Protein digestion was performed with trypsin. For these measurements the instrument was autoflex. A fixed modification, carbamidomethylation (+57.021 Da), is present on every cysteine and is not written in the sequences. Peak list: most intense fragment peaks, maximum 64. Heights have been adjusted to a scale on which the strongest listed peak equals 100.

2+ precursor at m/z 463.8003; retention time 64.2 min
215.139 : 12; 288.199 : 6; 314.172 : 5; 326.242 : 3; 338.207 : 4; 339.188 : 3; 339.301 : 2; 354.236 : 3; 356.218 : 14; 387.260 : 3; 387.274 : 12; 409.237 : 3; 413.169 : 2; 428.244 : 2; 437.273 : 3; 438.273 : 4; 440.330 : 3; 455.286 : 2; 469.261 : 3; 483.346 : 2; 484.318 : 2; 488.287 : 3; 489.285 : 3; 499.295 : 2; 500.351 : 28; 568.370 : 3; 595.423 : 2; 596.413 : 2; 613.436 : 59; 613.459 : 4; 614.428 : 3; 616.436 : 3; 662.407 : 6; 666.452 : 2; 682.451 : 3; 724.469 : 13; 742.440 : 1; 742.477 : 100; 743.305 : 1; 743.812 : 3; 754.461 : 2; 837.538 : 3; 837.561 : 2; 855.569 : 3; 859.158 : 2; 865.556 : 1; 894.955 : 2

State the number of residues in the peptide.
The peptide is 8 residues long.

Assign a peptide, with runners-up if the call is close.
1) ALELLVIR - 0.99

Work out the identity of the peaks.
742.477: y6, 613.436: y5, 500.351: y4, 356.218: int LEL, 724.469: y6-H2O, 387.274: y3, 288.199: y2, 314.172: b3, 338.207: int LEL-H2O, 855.569: y7, 326.242: int LLV, 409.237: b4-H2O, 455.286: precursor-NH3++, 596.413: y5-NH3, 837.561: y7-H2O

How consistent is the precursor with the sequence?
Since the calculated m/z is 463.8053, the error works out to -10.8 ppm.

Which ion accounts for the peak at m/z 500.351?
m/z 500.351 is due to y4, that is, the last 4 residues (LVIR), charge 1+.

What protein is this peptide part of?
Guanylate cyclase soluble subunit beta-1 (GUCY1B1, Q02153), residues 8 to 15.

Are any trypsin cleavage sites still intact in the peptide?
Missed sites: 0.